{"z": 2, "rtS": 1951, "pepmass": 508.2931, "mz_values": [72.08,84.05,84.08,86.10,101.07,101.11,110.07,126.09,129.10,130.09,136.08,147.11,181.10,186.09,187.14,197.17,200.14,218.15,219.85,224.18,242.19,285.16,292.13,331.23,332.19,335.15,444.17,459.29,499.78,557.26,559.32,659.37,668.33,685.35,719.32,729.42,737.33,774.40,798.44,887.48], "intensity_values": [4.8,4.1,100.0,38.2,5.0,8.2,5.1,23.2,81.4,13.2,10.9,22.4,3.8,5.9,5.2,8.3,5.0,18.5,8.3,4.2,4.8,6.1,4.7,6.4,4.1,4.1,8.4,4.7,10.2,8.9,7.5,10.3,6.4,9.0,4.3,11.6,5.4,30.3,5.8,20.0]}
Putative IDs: {"KLDAEQIAK": "99%"}
Modified residues: none
Calculated mass: 1014.5710 Da
Bonds covered: 7 of 8
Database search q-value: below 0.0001
Taxon: Drosophila melanogaster
Neutral mass: 1014.572 Da
Order not shown by the fragments: A4-E5
Explained peaks:
mz,ion
84.05,imm E-H2O
84.08,imm K-NH3
86.10,imm L/I
101.07,imm Q
101.11,a1
129.10,y1-H2O
130.09,y1-NH3
147.11,y1
200.14,y2-H2O
218.15,y2
224.18,b2-H2O
242.19,b2
331.23,y3
444.17,internal DAEQ
459.29,y4
499.78,prec-NH3++
659.37,y6
668.33,b6-NH3
685.35,b6
774.40,y7
798.44,b7
887.48,y8

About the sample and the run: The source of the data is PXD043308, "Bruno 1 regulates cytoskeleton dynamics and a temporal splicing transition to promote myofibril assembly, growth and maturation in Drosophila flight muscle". The sample was prepared from Drosophila melanogaster. Sample conditions: material: flight muscle. The proteins were cleaved with trypsin. Data were collected with HCD fragmentation on Q Exactive HF.